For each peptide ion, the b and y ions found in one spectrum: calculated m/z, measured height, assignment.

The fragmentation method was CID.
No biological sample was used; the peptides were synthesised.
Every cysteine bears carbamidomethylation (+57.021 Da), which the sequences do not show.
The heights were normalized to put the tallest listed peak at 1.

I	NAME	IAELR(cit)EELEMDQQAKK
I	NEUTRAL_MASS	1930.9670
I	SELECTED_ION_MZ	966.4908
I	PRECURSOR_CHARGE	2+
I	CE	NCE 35
n,质荷比,相对强度,归属
1,314.171,0.02,b3
2,346.245,0.06,y3
3,427.255,0.24,b4
4,474.303,0.06,y4
5,542.780,0.09,b9++
6,545.782,0.03,y9++
7,584.340,0.18,b5
8,602.362,0.81,y5
9,674.824,0.06,y11++
10,713.383,0.07,b6
11,717.389,0.29,y6
12,729.843,0.08,b12++
13,753.367,0.04,y12++
14,793.872,0.03,b13++
15,809.909,0.19,y13++
16,829.391,0.03,b14++
17,842.425,0.12,b7
18,848.429,0.54,y7
19,874.430,0.16,y14++
20,893.438,0.10,b15++
21,909.949,0.05,y15++
22,955.509,0.06,b8
23,977.472,0.35,y8
24,1084.552,0.16,b9
25,1090.556,0.39,y9
26,1215.593,0.04,b10
27,1219.599,0.43,y10
28,1330.620,0.51,b11
29,1348.641,1.00,y11
30,1458.678,0.04,b12
31,1505.726,0.10,y12
32,1586.737,0.02,b13
33,1657.774,0.04,b14

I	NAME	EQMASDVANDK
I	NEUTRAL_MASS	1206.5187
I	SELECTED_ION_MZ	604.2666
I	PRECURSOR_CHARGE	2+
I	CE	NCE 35
n,质荷比,相对强度,归属
1,258.108,0.06,b2
2,262.140,0.10,y2
3,331.161,0.02,y6++
4,376.183,0.26,y3
5,389.149,0.07,b3
6,410.196,0.01,y8++
7,447.220,0.51,y4
8,460.186,0.07,b4
9,475.716,0.20,y9++
10,539.745,0.07,y10++
11,546.288,0.27,y5
12,547.218,0.10,b5
13,661.315,0.34,y6
14,662.245,0.15,b6
15,748.347,1.00,y7
16,761.313,0.11,b7
17,819.384,0.40,y8
18,950.425,0.35,y9
19,1061.420,0.07,b10
20,1078.483,0.04,y10

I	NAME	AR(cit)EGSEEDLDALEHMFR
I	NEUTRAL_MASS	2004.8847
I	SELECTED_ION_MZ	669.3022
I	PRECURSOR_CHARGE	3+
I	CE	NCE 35
n,质荷比,相对强度,归属
1,229.130,0.02,b2
2,358.172,0.02,b3
3,452.229,0.02,y7++
4,453.228,0.01,y3
5,509.742,0.01,y8++
6,566.284,0.02,y9++
7,587.747,0.06,b11++
8,590.287,0.01,y4
9,623.798,0.05,y10++
10,688.319,0.06,y11++
11,719.329,0.01,y5
12,752.840,0.10,y12++
13,796.357,0.09,y13++
14,824.867,0.58,y14++
15,889.388,1.00,y15++

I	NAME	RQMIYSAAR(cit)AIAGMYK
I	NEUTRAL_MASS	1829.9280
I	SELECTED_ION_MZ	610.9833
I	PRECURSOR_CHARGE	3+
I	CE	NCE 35
n,质荷比,相对强度,归属
1,221.112,0.02,y3++
2,310.176,0.28,y2
3,341.683,0.02,y6++
4,346.681,0.02,b5++
5,377.202,0.03,y7++
6,390.197,0.04,b6++
7,416.207,0.01,b3
8,425.716,0.08,b7++
9,441.217,0.18,y3
10,455.744,0.05,y8++
11,461.234,0.25,b8++
12,491.263,0.06,y9++
13,498.238,1.00,y4
14,526.781,0.06,y10++
15,529.292,0.09,b4
16,539.777,0.21,b9++
17,569.275,0.53,y5
18,570.298,0.15,y11++
19,575.295,0.86,b10++
20,631.837,0.33,b11++
21,651.829,0.04,y12++
22,667.356,0.97,b12++
23,682.359,0.44,y6
24,692.355,0.06,b5
25,695.867,0.22,b13++
26,708.371,0.02,y13++
27,753.396,0.66,y7
28,761.387,0.56,b14++
29,773.891,0.01,y14++
30,779.387,0.07,b6
31,837.921,0.02,y15++
32,842.919,0.80,b15++
33,850.424,0.25,b7
34,910.482,0.10,y8
35,921.461,0.14,b8
36,981.519,0.03,y9
37,1052.556,0.01,y10
38,1149.583,0.02,b10

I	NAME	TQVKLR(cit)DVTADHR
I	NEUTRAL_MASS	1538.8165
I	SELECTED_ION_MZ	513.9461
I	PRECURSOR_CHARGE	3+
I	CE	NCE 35
n,质荷比,相对强度,归属
1,156.593,0.03,y2++
2,175.119,0.05,y1
3,214.106,0.01,y3++
4,230.114,0.39,b2
5,249.625,0.05,y4++
6,300.148,0.25,y5++
7,312.178,0.77,y2
8,329.182,0.10,b3
9,349.683,0.52,y6++
10,364.227,0.02,b6++
11,407.196,0.37,y7++
12,421.740,0.11,b7++
13,427.205,0.19,y3
14,457.277,0.16,b4
15,471.274,0.09,b8++
16,485.739,0.07,y8++
17,498.242,0.51,y4
18,521.798,0.05,b9++
19,542.281,0.07,y9++
20,557.317,0.03,b10++
21,570.361,0.08,b5
22,599.290,0.81,y5
23,606.328,0.29,y10++
24,614.830,0.18,b11++
25,655.862,1.00,y11++
26,683.360,0.04,b12++
27,698.358,0.13,y6
28,719.892,0.05,y12++
29,727.446,0.06,b6
30,813.385,0.22,y7
31,842.473,0.20,b7
32,941.541,0.06,b8
33,1228.653,0.01,b11

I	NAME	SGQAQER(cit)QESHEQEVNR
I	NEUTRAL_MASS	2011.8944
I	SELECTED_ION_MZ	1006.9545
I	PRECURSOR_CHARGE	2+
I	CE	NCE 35
n,质荷比,相对强度,归属
1,388.230,0.05,y3
2,472.215,0.02,b5
3,517.273,0.05,y4
4,601.258,0.07,b6
5,628.287,0.01,y10++
6,645.331,0.10,y5
7,771.351,0.02,y12++
8,774.374,0.11,y6
9,835.380,0.03,y13++
10,862.877,0.05,b15++
11,870.898,0.02,y14++
12,911.433,0.11,y7
13,934.928,0.01,y15++
14,963.438,0.04,y16++
15,998.465,1.00,y8
16,1127.508,0.13,y9
17,1239.535,0.06,b11
18,1255.566,0.38,y10
19,1368.578,0.04,b12
20,1412.651,0.04,y11
21,1496.636,0.02,b13
22,1541.694,0.02,y12
23,1625.679,0.02,b14
24,1724.747,0.03,b15
25,1838.790,0.02,b16

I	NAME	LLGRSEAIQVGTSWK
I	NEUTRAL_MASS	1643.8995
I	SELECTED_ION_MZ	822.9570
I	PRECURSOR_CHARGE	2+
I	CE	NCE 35
n,质荷比,相对强度,归属
1,333.192,0.18,y2
2,420.224,0.14,y3
3,440.298,0.07,b4
4,484.780,0.06,b9++
5,495.274,0.02,y9++
6,521.272,0.08,y4
7,527.330,0.03,b5
8,534.314,0.03,b10++
9,562.825,0.03,b11++
10,578.293,0.56,y5
11,613.349,0.02,b12++
12,656.373,0.27,b6
13,656.865,0.06,b13++
14,677.362,0.38,y6
15,681.362,0.04,y12++
16,709.873,0.29,y13++
17,727.410,0.21,b7
18,749.904,0.02,b14++
19,766.415,0.02,y14++
20,805.420,1.00,y7
21,840.494,0.46,b8
22,918.504,0.13,y8
23,968.552,0.56,b9
24,989.541,0.23,y9
25,1067.621,0.76,b10
26,1118.584,0.08,y10
27,1124.642,0.20,b11
28,1205.616,0.17,y11
29,1225.690,0.28,b12
30,1312.722,0.36,b13
31,1418.739,0.03,y13
32,1498.801,0.24,b14

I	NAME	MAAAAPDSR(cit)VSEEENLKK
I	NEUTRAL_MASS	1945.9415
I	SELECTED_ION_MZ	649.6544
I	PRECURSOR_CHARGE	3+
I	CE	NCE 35
n,质荷比,相对强度,归属
1,203.085,0.04,b2
2,274.122,0.07,b3
3,345.159,0.05,b4
4,388.292,0.02,y3
5,416.196,0.07,b5
6,628.276,0.01,b7
7,631.377,0.01,y5
8,660.344,0.01,y11++
9,766.384,0.50,y13++
10,780.336,0.03,b15++
11,801.902,0.29,y14++
12,836.878,0.25,b16++
13,872.939,1.00,y16++
14,908.458,0.32,y17++

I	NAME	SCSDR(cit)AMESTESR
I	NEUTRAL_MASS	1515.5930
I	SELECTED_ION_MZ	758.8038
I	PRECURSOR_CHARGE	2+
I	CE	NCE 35
n,质荷比,相对强度,归属
1,248.070,0.12,b2
2,262.151,0.16,y2
3,335.102,0.04,b3
4,391.194,0.16,y3
5,450.129,0.15,b4
6,492.241,0.31,y4
7,563.711,0.20,b10++
8,579.273,0.92,y5
9,607.214,0.13,b5
10,635.272,0.13,y11++
11,678.251,0.11,b6
12,708.316,0.91,y6
13,715.288,0.04,y12++
14,809.292,0.12,b7
15,839.356,0.95,y7
16,910.393,1.00,y8
17,938.334,0.23,b8
18,1025.366,0.09,b9
19,1067.479,0.19,y9
20,1126.414,0.05,b10
21,1182.505,0.14,y10
22,1255.457,0.11,b11
23,1269.538,0.36,y11
24,1342.489,0.03,b12

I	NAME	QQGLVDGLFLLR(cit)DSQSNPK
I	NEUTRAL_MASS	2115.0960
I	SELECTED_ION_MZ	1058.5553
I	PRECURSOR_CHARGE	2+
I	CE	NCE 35
n,质荷比,相对强度,归属
1,427.230,0.08,b4
2,526.298,0.16,b5
3,573.299,0.01,y5
4,641.325,0.26,b6
5,653.344,0.06,y11++
6,660.331,0.19,y6
7,728.893,0.01,b13++
8,738.396,0.03,y13++
9,775.358,0.54,y7
10,795.910,0.15,y14++
11,811.431,0.06,b8
12,836.439,0.09,b15++
13,845.444,0.13,y15++
14,879.955,0.01,b16++
15,901.986,0.04,y16++
16,930.497,0.25,y17++
17,932.443,0.47,y8
18,936.976,0.01,b17++
19,958.499,0.07,b9
20,985.503,0.11,b18++
21,994.526,0.10,y18++
22,1045.527,0.57,y9
23,1071.583,0.05,b10
24,1158.611,0.23,y10
25,1184.667,0.01,b11
26,1305.680,0.28,y11
27,1418.764,0.11,y12
28,1475.785,0.41,y13
29,1590.812,1.00,y14
30,1689.881,0.05,y15
31,1859.986,0.04,y17
32,1872.945,0.07,b17

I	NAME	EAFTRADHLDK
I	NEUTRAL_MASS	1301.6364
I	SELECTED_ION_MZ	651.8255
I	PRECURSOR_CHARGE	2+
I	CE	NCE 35
n,质荷比,相对强度,归属
1,201.087,0.03,b2
2,262.140,0.20,y2
3,303.156,0.02,b5++
4,338.674,0.02,b6++
5,348.155,0.03,b3
6,349.677,0.02,y6++
7,375.224,0.12,y3
8,396.188,0.02,b7++
9,427.728,0.04,y7++
10,449.203,0.02,b4
11,464.717,0.13,b8++
12,478.251,0.10,y8++
13,512.283,0.59,y4
14,521.259,0.12,b9++
15,551.786,0.09,y9++
16,578.773,1.00,b10++
17,587.304,0.72,y10++
18,605.304,0.07,b5
19,627.310,0.18,y5
20,676.341,0.07,b6
21,791.368,0.89,b7
22,854.448,0.01,y7
23,928.427,0.16,b8
24,955.496,0.02,y8
25,1041.511,0.33,b9
26,1156.538,0.20,b10

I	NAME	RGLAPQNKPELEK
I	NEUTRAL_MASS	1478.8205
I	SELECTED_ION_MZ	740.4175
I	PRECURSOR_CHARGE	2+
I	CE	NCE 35
n,质荷比,相对强度,归属
1,276.155,0.03,y2
2,327.214,0.05,b3
3,389.239,0.12,y3
4,398.251,0.44,b4
5,433.254,0.01,b8++
6,493.269,0.01,y8++
7,495.304,0.02,b5
8,518.282,0.03,y4
9,546.301,0.05,b10++
10,577.314,0.02,y10++
11,602.844,0.16,b11++
12,615.335,0.56,y5
13,623.362,0.15,b6
14,633.856,0.01,y11++
15,662.367,0.11,y12++
16,667.365,0.46,b12++
17,857.473,0.05,y7
18,865.500,1.00,b8
19,962.553,0.01,b9
20,1082.584,0.11,y9
21,1091.596,0.21,b10
22,1153.621,0.02,y10
23,1204.680,0.16,b11
24,1323.727,0.04,y12
25,1333.722,0.04,b12

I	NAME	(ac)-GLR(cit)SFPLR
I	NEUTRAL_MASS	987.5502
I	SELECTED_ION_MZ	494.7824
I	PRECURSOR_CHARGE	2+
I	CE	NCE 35
n,质荷比,相对强度,归属
1,175.119,0.07,y1
2,213.123,0.04,b2
3,288.203,0.02,y2
4,385.256,1.00,y3
5,388.724,0.03,y6++
6,407.727,0.01,b7++
7,457.241,0.07,b4
8,532.324,0.85,y4
9,604.309,0.03,b5
10,619.356,0.06,y5
11,776.441,0.18,y6
12,814.446,0.01,b7

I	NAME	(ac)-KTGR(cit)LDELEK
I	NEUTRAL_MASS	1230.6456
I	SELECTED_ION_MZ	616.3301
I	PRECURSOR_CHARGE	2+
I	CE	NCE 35
n,质荷比,相对强度,归属
1,272.160,0.07,b2
2,276.155,0.08,y2
3,300.179,0.01,b5++
4,329.182,0.03,b3
5,357.693,0.02,b6++
6,373.700,0.02,y6++
7,389.239,0.20,y3
8,452.243,0.06,y7++
9,480.753,0.02,y8++
10,486.267,0.04,b4
11,518.282,0.52,y4
12,531.277,0.15,y9++
13,543.277,0.03,b9++
14,599.351,0.80,b5
15,633.309,0.30,y5
16,714.378,0.33,b6
17,746.393,1.00,y6
18,843.421,0.10,b7
19,903.478,0.08,y7
20,956.505,0.07,b8
21,960.500,0.20,y8
22,1061.547,0.48,y9
23,1085.547,0.23,b9